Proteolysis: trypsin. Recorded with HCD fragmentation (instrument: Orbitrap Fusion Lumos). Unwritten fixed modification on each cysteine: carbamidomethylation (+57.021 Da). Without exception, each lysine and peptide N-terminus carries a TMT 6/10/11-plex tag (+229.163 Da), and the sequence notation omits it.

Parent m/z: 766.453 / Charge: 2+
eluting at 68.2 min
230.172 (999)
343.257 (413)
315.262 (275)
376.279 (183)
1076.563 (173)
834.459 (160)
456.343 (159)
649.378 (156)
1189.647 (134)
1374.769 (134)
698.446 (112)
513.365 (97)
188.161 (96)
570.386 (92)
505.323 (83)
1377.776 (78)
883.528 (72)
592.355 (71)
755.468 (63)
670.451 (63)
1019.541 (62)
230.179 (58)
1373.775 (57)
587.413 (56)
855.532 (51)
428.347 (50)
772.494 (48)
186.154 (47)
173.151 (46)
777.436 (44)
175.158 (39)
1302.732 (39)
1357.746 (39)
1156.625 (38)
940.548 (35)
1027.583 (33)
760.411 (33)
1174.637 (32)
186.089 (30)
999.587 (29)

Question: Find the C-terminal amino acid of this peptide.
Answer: Lysine, i.e. K.

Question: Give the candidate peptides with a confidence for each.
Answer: LLGGQGQGSEK - 99%

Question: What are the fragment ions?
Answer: 376.28 is y1 | 505.32 is y2 | 592.36 is y3 | 649.38 is y4 | 777.44 is y5 | 834.46 is y6 | 1019.54 is y8 | 1076.56 is y9 | 1189.65 is y10 | 343.26 is b1 | 456.34 is b2 | 513.37 is b3 | 570.39 is b4 | 698.45 is b5 | 755.47 is b6 | 883.53 is b7 | 940.55 is b8 | 1027.58 is b9 | 1156.63 is b10 | 760.41 is y5-NH3 | 315.26 is a1 | 428.35 is a2 | 670.45 is a5 | 855.53 is a7 | 999.59 is a9 | 186.09 is int. GQ | 230.17 is tag ion

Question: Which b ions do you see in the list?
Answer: b1, b2, b3, b4, b5, b6, b7, b8, b9 and b10.

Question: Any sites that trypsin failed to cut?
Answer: None were missed.

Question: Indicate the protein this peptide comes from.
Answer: Flagellar motor switch protein FliM (Dhaf_4143, B8FTQ9), residues 131 to 141.

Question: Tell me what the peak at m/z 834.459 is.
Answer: That peak, m/z 834.459, is y6: the last 6 residues (GQGSEK), charge 1+.